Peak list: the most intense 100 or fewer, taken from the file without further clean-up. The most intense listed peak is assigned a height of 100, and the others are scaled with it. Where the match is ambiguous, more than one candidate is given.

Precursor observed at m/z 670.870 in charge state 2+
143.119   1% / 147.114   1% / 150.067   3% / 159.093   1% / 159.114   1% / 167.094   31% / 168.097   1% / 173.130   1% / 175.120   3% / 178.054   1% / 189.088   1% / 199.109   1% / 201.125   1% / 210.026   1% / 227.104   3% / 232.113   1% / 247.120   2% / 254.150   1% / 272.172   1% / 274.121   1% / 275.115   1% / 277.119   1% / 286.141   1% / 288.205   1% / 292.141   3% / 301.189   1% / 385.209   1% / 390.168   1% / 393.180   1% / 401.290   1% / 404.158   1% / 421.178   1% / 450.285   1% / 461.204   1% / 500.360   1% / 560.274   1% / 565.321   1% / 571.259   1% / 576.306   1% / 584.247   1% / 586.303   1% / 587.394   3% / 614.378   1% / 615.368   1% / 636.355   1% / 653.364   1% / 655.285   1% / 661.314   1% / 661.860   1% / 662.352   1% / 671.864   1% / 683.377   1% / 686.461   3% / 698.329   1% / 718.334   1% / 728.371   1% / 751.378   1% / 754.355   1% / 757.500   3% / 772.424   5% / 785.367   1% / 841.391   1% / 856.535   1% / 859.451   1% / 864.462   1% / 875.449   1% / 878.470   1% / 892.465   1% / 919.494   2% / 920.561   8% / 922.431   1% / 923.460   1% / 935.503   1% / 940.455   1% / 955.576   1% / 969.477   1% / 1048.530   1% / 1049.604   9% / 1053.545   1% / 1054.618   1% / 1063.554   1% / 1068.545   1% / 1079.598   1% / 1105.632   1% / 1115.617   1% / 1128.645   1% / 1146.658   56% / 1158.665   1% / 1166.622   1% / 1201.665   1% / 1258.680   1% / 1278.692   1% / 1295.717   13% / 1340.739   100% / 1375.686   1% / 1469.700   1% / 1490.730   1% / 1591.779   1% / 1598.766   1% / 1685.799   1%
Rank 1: (cam)-HPEYAVSVLLR
Reliability: 75%
Competing matches: H(cam)PEYAVSVLLR, 15%
Same sequence; the site is what is uncertain.
Source protein: Albumin (ALB, P02769) | Organism: Bos taurus | Neutral mass: 1339.725 Da
Peaks accounted for under the best match: 175.12 = y(1)+ | 288.21 = y(2)+ | 401.29 = y(3)+ | 500.36 = y(4)+ | 587.39 = y(5)+ | 686.46 = y(6)+ | 757.50 = y(7)+ | 920.56 = y(8)+ | 1049.60 = y(9)+ | 1146.66 = y(10)+ | 292.14 = b(2)+ | 421.18 = b(3)+ | 584.25 = b(4)+ | 655.29 = b(5)+ | 754.36 = b(6)+ | 841.39 = b(7)+ | 940.46 = b(8)+ | 1053.55 = b(9)+ | 1166.62 = b(10)+ | 1128.65 = y(10)-H2O+ | 565.32 = y(10)-NH3++ | 922.43 = b(8)-H2O+ | 167.09 = a(1)+ | 661.86 = precursor-H2O++ | 662.35 = precursor-NH3++ | 1340.74 = precursor+ | 199.11 = internal PE-CO | 227.10 = internal PE | 390.17 = internal PEY | 461.20 = internal PEYA | 560.27 = internal PEYAV | 168.10 = a(1)+ 13C

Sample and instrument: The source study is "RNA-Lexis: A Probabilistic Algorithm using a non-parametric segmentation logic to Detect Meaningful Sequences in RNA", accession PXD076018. The analysed material came from Homo sapiens. Proteolytic enzyme: trypsin. The instrument was Orbitrap Exploris 480. Note that fragments of known charge are reported as if singly charged.